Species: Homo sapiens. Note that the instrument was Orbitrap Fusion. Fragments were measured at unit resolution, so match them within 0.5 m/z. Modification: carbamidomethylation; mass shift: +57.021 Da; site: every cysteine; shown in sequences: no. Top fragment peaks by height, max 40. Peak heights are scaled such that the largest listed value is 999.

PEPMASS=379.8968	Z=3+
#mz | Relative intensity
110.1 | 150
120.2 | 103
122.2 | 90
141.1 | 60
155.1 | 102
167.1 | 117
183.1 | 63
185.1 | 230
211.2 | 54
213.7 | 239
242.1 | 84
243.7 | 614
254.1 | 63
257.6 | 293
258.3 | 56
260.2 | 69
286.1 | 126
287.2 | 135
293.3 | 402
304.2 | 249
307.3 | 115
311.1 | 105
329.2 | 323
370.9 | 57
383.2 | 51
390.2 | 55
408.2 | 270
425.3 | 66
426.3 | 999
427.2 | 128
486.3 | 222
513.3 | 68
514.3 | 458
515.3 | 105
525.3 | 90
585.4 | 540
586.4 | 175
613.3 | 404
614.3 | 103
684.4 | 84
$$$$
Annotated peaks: 185.1 y1; 329.2 y3; 426.3 y4; 213.7 y4 2+; 525.3 y5; 304.2 b2; 514.3 b4; 257.6 b4 2+; 613.3 b5; 307.3 b5 2+; 167.1 y1-H2O; 311.1 y3-H2O; 408.2 y4-H2O; 286.1 b2-H2O; 287.2 b2-NH3; 383.2 b3-H2O; 486.3 a4; 110.1 Imm-H; 427.2 y4 isotope; 515.3 b4 isotope; 614.3 b5 isotope
Leading candidate: HR(+10.01)PLVVPGSR(+10.01)
Estimated confidence: near certain, 99%
Alternative assignments: none found
Elemental formula: C37[13C]12H84N10[15N]8O12; Bond coverage: 6 of 9; Protein match: Protein CBFA2T3 (CBFA2T3, O75081); Residues: 369-378